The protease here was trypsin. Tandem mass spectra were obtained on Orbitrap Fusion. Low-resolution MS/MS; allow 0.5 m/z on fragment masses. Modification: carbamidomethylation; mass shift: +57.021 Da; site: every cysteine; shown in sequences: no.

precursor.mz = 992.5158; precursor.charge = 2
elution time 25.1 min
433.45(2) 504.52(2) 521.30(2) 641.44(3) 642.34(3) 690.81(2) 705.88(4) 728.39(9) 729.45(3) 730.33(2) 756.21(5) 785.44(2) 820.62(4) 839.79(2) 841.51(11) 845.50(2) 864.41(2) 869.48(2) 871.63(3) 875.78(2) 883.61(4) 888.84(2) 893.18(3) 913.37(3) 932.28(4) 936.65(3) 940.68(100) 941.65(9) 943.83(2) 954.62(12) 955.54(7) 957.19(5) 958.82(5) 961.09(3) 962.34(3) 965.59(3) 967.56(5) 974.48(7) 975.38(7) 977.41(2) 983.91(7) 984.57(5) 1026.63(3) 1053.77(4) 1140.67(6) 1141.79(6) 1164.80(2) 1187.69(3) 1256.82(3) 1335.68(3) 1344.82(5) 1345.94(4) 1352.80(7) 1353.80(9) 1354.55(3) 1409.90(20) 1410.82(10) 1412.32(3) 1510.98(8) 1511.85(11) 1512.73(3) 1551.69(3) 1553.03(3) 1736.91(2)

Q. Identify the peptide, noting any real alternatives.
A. LSSSVTGPDSVILSHANATK (99%)

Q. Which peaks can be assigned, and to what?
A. 433.45 is y_4; 641.44 is y_6; 728.39 is y_7; 729.45 is b_8; 841.51 is y_8; 954.62 is y_9; 955.54 is y_9 isotope; 1053.77 is y_10; 1140.67 is y_11; 1256.82 is b_13; 1335.68 is y_13-NH3; 1352.80 is y_13; 1409.90 is y_14; 1410.82 is y_14 isotope; 1510.98 is y_15; 1736.91 is b_18